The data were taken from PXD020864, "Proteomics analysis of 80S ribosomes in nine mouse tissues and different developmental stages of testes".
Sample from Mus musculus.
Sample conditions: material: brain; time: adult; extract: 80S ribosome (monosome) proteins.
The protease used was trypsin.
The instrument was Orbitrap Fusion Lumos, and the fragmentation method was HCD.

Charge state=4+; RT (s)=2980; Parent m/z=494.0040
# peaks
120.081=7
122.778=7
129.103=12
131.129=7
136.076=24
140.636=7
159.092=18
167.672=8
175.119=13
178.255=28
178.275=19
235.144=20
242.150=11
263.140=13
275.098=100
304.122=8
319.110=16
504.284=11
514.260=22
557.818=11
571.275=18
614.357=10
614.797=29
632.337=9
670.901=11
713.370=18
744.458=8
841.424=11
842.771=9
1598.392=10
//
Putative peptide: YVLQQLSNWQDAHSKR
P(correct): 99%
Lower-ranked matches: none
Chemical formula: C87H133N27O26 | Intensity explained: 44% | Cleavages seen: 9 of 15 | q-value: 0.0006 | Protein match: Huntingtin-associated protein 1 (Hap1, O35668)
Interpreted peaks: 175.12 y1, 713.37 y6, 841.42 y7, 514.26 y8++, 571.28 y9++, 614.80 y10++, 263.14 b2, 504.28 b4, 632.34 b5, 235.14 a2, 242.15 internal LQ, 136.08 immonium Y, 159.09 immonium W